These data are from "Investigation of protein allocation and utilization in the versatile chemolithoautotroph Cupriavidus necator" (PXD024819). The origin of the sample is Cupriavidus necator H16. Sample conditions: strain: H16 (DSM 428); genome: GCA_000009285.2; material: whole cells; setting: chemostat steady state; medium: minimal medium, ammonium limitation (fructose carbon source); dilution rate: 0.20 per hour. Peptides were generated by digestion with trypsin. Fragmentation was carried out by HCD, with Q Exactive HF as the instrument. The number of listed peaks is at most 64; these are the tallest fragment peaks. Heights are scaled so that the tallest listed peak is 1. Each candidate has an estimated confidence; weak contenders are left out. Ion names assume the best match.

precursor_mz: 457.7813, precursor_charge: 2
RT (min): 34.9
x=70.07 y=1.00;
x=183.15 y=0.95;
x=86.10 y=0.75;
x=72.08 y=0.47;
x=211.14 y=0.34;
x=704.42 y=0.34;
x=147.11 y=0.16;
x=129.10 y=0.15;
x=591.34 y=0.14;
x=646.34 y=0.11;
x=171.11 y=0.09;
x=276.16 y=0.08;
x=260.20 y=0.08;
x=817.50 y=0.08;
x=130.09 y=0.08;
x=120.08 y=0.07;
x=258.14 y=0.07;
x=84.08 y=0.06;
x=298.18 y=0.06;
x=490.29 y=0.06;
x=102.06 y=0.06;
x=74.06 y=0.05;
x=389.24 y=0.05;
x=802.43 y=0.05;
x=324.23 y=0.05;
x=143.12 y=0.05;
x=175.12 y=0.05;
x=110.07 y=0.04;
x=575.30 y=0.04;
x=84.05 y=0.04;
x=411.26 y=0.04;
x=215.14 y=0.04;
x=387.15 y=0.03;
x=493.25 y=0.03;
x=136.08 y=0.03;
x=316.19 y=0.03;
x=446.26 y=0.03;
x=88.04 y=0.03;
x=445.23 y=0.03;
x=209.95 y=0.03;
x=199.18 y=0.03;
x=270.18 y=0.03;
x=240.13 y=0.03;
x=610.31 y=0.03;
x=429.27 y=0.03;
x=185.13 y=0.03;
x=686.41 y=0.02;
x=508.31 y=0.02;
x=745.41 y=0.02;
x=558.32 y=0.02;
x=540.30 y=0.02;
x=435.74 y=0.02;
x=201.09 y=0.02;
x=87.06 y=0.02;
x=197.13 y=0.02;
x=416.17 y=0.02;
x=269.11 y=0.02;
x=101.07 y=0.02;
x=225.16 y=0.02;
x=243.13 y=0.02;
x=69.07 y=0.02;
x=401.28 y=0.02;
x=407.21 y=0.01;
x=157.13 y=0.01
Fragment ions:
147.11	y1
276.16	y2
389.24	y3
490.29	y4
591.34	y5
704.42	y6
817.50	y7
211.14	b2
324.23	b3
129.10	y1-H2O
130.09	y1-NH3
258.14	y2-H2O
686.41	y6-H2O
508.31	b5-H2O
183.15	a2
197.13	int. LT-H2O
215.14	int. LT
243.13	int. LE
298.18	int. LTT-H2O
316.19	int. LTT
429.27	int. ILTT
445.23	int. TTLE
70.07	immonium P
74.06	immonium T
84.05	immonium E-H2O
84.08	immonium K-NH3
86.10	immonium L/I
102.06	immonium E
Suggested sequence: PILTTLEK [0.99]
Modified residues: none | Formula: C42H75N9O13 | Matched intensity: 74% | Bond coverage: 7 of 7 | Source protein: NAD-reducing hydrogenase HoxS subunit alpha (hoxF, P22317) | Location: 554-561 | Species: Cupriavidus necator | Measured neutral mass: 913.548 Da